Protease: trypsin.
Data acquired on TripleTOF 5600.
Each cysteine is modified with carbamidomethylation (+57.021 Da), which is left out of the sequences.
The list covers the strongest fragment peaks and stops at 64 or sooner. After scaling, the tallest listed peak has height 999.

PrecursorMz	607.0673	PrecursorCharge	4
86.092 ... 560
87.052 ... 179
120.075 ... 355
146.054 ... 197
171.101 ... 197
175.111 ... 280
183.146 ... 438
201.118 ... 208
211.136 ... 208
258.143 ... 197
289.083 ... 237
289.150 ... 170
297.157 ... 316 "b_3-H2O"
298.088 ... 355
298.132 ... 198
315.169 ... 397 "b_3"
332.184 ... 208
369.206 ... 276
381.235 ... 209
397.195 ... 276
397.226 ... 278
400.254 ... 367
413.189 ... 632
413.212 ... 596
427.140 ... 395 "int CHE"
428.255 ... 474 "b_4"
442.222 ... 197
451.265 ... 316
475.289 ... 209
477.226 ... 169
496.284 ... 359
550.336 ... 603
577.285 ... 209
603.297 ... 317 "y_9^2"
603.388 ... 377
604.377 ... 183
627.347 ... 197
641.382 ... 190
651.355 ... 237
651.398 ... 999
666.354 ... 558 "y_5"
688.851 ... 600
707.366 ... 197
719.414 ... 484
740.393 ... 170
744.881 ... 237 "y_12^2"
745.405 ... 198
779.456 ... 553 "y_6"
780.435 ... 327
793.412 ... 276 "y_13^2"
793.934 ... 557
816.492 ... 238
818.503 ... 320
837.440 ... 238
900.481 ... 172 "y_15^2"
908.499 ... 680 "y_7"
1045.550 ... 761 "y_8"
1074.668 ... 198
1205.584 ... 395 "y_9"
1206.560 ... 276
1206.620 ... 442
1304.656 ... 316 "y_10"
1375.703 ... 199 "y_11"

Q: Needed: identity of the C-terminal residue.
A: R = arginine.

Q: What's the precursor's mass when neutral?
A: Evaluating 4 × (m/z − 1.00728) gives 2424.240 Da.

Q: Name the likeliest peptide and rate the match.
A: LSNLPTVDPIAVCHELYNTIR
Posterior probability: 0.99

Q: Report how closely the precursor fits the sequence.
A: The theoretical value, m/z 607.0691, yields a relative error of -2.9 ppm.

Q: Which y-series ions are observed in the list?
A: y5, y6, y7, y8, y9, y10, y11, y12, y13 and y15.

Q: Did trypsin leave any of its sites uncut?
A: No missed sites.

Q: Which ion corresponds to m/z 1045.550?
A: The peak at m/z 1045.550 is y_8: the last 8 residues (HELYNTIR), charge 1+.